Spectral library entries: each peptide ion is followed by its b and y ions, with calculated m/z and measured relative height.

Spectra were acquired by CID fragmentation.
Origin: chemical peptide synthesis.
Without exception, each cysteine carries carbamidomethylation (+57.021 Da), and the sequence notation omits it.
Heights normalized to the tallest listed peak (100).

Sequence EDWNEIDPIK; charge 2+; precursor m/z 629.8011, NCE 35
245.077   2 b2
260.197   2 y2
357.250   54 y3
431.156   3 b3
472.277   100 y4
507.766   14 y8²⁺
545.199   4 b4
585.361   63 y5
674.242   9 b5
714.403   26 y6
787.326   14 b6
828.446   22 y7
902.353   15 b7
1014.525   11 y8
1112.490   6 b9

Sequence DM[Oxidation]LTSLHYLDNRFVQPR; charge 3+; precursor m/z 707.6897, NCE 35
263.070   9 b2
376.154   6 b3
400.230   1 y3
458.759   100 y7²⁺
477.201   4 b4
499.299   2 y4
516.273   6 y8²⁺
545.766   1 b9²⁺
564.233   1 b5
572.815   9 y9²⁺
603.279   1 b10²⁺
646.367   11 y5
654.346   21 y10²⁺
660.300   6 b11²⁺
677.317   1 b6
722.876   19 y11²⁺
738.351   1 b12²⁺
779.418   18 y12²⁺
811.885   1 b13²⁺
814.376   8 b7
822.934   51 y13²⁺
873.458   80 y14²⁺
916.511   4 y7
925.449   3 b15²⁺
930.000   78 y15²⁺
977.440   2 b8
1090.524   2 b9
1205.551   23 b10

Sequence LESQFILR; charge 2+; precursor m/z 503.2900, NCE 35
243.134   43 b2
288.203   19 y2
330.166   5 b3
382.227   10 y6²⁺
401.287   15 y3
446.748   52 y7²⁺
458.225   8 b4
548.355   21 y4
605.293   5 b5
676.414   8 y5
718.377   8 b6
763.446   100 y6
892.489   6 y7

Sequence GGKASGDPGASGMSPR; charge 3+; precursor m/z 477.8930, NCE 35
245.626   1 y4²⁺
272.172   3 y2
274.136   1 y5²⁺
317.652   13 y6²⁺
353.171   2 y7²⁺
359.204   11 y3
364.172   2 b9²⁺
381.682   2 y8²⁺
399.691   32 b10²⁺
401.214   2 b5
430.208   13 y9²⁺
443.207   30 b11²⁺
458.236   3 b6
471.717   100 b12²⁺
490.244   9 y4
537.238   7 b13²⁺
547.266   20 y5
573.263   11 b7
580.754   4 b14²⁺
634.298   18 y6
727.337   3 b9
798.374   7 b10

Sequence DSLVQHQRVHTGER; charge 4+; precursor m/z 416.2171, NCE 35
175.119   7 y1
203.066   6 b2
231.619   3 y4²⁺
316.150   2 b3
361.183   5 y3
373.864   5 y9³⁺
400.879   3 b10³⁺
449.573   66 y11³⁺
462.231   2 y4
487.267   100 y12³⁺
491.762   2 y8²⁺
516.278   7 y13³⁺
543.277   1 b5
560.292   3 y9²⁺
600.815   2 b10²⁺
624.321   2 y10²⁺

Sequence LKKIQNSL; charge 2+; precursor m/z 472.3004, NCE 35
219.134   12 y2
242.186   28 b2
333.177   13 y3
351.711   2 y6²⁺
363.237   5 b6²⁺
370.281   11 b3
406.753   79 b7²⁺
415.758   100 y7²⁺
461.235   11 y4
483.365   17 b4
574.320   10 y5
611.424   20 b5
702.414   94 y6
725.467   13 b6
812.499   6 b7
830.509   11 y7

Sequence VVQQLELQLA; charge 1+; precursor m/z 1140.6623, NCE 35
455.261   2 b4
568.345   3 b5
697.388   7 b6
810.472   24 b7
938.531   35 b8
942.525   2 y8
1051.615   100 b9